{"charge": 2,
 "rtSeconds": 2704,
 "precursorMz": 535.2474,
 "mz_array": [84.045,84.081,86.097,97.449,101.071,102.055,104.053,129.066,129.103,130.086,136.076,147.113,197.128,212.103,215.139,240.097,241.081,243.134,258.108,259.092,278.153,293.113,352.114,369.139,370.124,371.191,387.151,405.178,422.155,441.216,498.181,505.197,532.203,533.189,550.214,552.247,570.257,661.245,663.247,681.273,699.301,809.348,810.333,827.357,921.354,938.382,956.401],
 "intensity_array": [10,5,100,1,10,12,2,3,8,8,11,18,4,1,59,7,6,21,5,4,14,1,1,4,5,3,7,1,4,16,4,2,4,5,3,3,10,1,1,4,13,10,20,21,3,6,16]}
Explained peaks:
147.113 → y1
278.153 → y2
441.216 → y3
570.257 → y4
699.301 → y5
827.357 → y6
956.401 → y7
243.134 → b2
371.191 → b3
129.103 → y1-H2O
130.086 → y1-NH3
552.247 → y4-H2O
809.348 → y6-H2O
810.333 → y6-NH3
405.178 → y6-H2O++
938.382 → y7-H2O
215.139 → a2
240.097 → internal EQ-H2O
241.081 → internal EE-H2O
258.108 → internal EQ
259.092 → internal EE
293.113 → internal EY
369.139 → internal EQE-H2O
387.151 → internal EQE
422.155 → internal EEY
550.214 → internal QEEY
84.045 → imm E-H2O
84.081 → imm K-NH3
86.097 → imm L/I
101.071 → imm Q
102.055 → imm E
104.053 → imm M
136.076 → imm Y
Interpretation: LEQEEYMK
Confidence: 0.99
Other possibilities: none
Elemental formula: C46H72N10O17S
Calculated monoisotopic mass: 1068.4798 Da
Intensity explained: 92%
Cleavages seen: 7 of 7
Measured neutral mass: 1068.480 Da
Order not shown by the fragments: none

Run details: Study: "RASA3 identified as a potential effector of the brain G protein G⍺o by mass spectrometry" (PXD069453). The biological source of the sample is Mus musculus. Sample details: material: whole brain lysate immunoprecipitate; treatment: control IgG IP; extract: gel plug in-gel tryptic digest. Digestion of the proteins employed trypsin. The data come from Q Exactive Plus.